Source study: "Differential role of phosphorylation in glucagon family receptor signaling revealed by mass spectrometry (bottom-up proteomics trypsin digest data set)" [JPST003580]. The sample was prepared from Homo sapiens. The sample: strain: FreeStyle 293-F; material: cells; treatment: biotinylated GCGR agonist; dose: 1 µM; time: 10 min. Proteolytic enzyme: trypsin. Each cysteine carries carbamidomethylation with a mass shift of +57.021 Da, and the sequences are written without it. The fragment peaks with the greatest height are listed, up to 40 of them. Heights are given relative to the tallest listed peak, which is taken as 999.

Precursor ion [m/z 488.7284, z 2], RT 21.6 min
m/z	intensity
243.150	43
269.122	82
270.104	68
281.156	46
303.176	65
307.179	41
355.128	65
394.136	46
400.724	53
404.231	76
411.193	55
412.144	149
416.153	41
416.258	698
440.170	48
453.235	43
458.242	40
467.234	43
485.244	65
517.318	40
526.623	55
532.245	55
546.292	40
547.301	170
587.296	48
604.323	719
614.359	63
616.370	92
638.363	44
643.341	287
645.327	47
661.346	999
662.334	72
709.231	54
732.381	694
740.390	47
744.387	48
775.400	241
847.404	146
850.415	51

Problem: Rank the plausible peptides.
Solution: EDAGGMIQR
Reliability: almost certain

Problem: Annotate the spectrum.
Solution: {"y2": 303.176, "b4-H2O": 355.128, "b5-H2O": 412.144, "y3": 416.258, "y4": 547.301, "y5-NH3": 587.296, "y5": 604.323, "y6": 661.346, "y7": 732.381, "y8": 847.404}

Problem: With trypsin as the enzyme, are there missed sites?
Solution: No.